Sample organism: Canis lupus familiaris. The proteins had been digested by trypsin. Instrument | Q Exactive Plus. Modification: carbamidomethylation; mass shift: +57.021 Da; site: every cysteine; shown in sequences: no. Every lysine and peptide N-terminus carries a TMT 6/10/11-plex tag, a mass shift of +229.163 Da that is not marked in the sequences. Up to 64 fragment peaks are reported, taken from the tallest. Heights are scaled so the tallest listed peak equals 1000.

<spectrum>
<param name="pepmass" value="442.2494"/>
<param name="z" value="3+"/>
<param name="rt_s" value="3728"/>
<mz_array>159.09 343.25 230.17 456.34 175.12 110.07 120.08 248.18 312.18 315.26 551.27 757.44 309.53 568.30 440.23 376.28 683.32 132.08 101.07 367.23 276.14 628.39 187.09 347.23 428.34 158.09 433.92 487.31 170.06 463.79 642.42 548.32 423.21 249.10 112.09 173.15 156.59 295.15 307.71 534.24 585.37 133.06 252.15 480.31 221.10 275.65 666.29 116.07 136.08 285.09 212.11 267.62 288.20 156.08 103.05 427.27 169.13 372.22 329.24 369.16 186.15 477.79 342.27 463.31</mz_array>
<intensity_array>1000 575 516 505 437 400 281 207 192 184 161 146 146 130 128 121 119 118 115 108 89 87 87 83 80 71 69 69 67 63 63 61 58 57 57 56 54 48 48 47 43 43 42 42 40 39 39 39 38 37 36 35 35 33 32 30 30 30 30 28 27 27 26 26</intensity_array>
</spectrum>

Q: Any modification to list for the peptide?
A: No, none.

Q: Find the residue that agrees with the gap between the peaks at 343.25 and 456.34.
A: Observed 113.09, residue mass 113.08, matched to leucine or isoleucine (L/I).

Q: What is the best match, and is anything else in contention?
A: LLWDQQHR (99%)

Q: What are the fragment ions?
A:
- 159.09: imm. W
- 343.25: b1
- 230.17: intact tag
- 456.34: b2
- 175.12: y1
- 110.07: imm. H
- 312.18: y2
- 315.26: a1
- 551.27: y4-NH3
- 757.44: b4
- 568.30: y4
- 440.23: y3
- 683.32: y5
- 101.07: imm. Q
- 276.14: y4-NH3^2+
- 428.34: a2
- 158.09: y1-NH3
- 642.42: b3
- 423.21: y3-NH3
- 112.09: imm. R-NH3
- 156.59: y2^2+
- 295.15: y2-NH3
- 666.29: y5-NH3
- 212.11: y3-NH3^2+

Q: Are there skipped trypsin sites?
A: The peptide contains none.

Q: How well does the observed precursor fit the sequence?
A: m/z (calc) = 442.2490; error = +1.0 ppm.

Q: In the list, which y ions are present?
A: y1, y2, y3, y4 and y5.